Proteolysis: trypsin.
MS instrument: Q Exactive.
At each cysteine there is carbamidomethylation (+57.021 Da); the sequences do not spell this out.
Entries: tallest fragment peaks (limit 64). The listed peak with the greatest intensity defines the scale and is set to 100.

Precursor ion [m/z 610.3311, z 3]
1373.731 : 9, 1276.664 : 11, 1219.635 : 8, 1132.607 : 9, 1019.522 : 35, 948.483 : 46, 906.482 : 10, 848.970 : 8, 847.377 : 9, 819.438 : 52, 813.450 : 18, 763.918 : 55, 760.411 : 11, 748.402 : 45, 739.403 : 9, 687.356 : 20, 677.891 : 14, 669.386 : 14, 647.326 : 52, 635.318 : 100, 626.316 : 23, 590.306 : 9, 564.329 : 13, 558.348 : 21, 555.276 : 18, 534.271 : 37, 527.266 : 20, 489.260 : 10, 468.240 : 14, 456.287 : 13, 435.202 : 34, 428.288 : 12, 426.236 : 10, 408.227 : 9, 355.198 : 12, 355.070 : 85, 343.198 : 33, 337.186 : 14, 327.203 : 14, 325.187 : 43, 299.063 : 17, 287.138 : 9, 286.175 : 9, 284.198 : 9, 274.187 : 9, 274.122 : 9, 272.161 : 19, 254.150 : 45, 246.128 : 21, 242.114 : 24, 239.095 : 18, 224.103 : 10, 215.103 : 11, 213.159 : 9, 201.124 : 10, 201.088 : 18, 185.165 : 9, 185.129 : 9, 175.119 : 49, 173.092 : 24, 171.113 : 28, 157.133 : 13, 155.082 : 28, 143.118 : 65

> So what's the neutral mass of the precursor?
Computed: 1827.971 Da. Method: (m/z − 1.00728) × 3.

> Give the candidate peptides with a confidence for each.
GITALPGSLAEAITVMER
Confidence: 99%

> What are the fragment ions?
- 175.119: y1
- 435.202: y3
- 534.271: y4
- 635.318: y5
- 748.402: y6
- 819.438: y7
- 948.483: y8
- 1019.522: y9
- 1132.607: y10
- 1219.635: y11
- 1276.664: y12
- 687.356: y13²⁺
- 171.113: b2
- 272.161: b3
- 343.198: b4
- 287.138: y2-NH3
- 254.150: b3-H2O
- 325.187: b4-H2O
- 143.118: a2
- 155.082: internal PG
- 157.133: internal AL-CO
- 173.092: internal TA
- 185.129: internal AL
- 201.088: internal AE
- 201.124: internal SL
- 224.103: internal PGS-H2O
- 242.114: internal PGS
- 286.175: internal ITA
- 355.198: internal LPGS
- 426.236: internal PGSLA
- 555.276: internal PGSLAE

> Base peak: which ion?
Peak at m/z 635.318, assigned y5: the last 5 residues (TVMER), charge 1+.